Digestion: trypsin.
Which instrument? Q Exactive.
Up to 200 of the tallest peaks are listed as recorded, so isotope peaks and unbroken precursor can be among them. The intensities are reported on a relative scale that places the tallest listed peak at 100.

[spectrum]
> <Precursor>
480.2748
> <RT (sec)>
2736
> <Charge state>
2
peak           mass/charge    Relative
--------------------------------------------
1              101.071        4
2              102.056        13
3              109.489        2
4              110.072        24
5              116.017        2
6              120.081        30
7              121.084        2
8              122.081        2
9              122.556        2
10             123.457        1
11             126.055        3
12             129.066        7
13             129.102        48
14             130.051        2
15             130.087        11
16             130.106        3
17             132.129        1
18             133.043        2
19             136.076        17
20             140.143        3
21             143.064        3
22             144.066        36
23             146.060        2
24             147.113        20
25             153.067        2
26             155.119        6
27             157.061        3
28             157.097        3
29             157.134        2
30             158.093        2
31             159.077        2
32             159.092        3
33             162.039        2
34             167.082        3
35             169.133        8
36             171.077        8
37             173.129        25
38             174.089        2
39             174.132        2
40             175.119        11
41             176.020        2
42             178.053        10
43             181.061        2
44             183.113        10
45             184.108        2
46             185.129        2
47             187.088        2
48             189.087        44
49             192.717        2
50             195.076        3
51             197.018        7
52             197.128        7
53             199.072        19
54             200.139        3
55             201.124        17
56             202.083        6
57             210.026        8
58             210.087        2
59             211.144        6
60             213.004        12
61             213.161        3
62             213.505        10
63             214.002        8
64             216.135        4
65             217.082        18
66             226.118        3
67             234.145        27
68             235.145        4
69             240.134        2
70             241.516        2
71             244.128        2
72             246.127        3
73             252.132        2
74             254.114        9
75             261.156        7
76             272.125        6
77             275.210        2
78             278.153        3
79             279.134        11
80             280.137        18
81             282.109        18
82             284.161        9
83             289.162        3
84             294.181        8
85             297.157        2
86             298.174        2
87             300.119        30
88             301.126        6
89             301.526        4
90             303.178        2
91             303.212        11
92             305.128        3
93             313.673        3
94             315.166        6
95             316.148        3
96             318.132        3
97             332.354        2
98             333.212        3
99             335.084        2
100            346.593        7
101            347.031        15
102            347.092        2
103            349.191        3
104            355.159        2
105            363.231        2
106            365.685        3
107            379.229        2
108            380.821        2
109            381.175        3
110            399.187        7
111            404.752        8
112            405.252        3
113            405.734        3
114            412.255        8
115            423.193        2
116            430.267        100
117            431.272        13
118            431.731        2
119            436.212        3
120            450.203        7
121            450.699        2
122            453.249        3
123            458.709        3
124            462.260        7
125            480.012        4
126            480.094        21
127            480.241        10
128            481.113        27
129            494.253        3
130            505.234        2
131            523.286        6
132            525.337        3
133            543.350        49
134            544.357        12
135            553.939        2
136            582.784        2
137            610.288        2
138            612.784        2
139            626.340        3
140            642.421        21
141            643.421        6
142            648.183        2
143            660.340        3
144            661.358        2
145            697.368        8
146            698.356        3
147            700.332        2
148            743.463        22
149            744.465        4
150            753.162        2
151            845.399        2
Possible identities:
1) DTTVIPVSK	99%
PTMs: none
Elemental formula: C42H74N10O15
Precursor error: +1.6 ppm
Intensity explained: 41%
Cleavages seen: 7 of 8
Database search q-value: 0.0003
Neutral mass: 958.535 Da
Order not shown by the fragments: D1-T2
Assignments:
129.102: y1-H2O
130.087: y1-NH3
130.106: y1-H2O isotope
147.113: y1
189.087: a2
199.072: b2-H2O
216.135: y2-H2O
217.082: b2
234.145: y2
284.161: PVS internal
300.119: b3-H2O
318.132: b3
333.212: y3
363.231: y7-H2O++
399.187: b4-H2O
412.255: y4-H2O
430.267: y4
431.272: y4 isotope
525.337: y5-H2O
543.350: y5
544.357: y5 isotope
642.421: y6
643.421: y6 isotope
743.463: y7
744.465: y7 isotope